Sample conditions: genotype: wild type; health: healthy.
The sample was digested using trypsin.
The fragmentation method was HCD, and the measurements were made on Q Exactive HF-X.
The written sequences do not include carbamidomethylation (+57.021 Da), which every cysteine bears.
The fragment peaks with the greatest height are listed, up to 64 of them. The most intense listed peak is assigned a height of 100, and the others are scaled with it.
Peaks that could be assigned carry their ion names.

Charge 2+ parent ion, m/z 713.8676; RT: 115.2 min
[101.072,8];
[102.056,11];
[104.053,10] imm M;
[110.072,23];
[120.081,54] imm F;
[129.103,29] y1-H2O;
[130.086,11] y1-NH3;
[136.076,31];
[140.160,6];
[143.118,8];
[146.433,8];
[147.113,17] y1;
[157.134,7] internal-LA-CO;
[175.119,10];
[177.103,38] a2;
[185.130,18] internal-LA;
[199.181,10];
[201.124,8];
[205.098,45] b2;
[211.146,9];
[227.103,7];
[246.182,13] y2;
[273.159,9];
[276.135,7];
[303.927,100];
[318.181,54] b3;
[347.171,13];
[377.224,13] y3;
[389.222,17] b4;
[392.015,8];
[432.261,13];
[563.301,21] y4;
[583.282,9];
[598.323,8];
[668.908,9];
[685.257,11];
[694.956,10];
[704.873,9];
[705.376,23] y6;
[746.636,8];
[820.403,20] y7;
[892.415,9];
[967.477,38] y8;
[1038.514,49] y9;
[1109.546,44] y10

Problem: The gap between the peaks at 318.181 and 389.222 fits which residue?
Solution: It works out to 71.041, which fits alanine (A) (residue mass 71.037).

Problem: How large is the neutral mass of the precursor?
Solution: Subtract 1.00728 from the m/z and multiply the result by 2: 1425.721 Da.

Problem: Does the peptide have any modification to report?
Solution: The answer is no.

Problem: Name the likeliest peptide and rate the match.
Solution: GFLAAFDAAWMVK
Reliability: 99%
Not ruled out: none close

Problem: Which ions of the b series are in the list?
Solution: b2, b3 and b4.

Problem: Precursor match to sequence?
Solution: The error is +6.4 ppm, given a calculated m/z of 713.8630.

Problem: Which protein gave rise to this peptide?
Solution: [F-actin]-monooxygenase MICAL1 (Mical1, Q8VDP3), residues 409 to 421.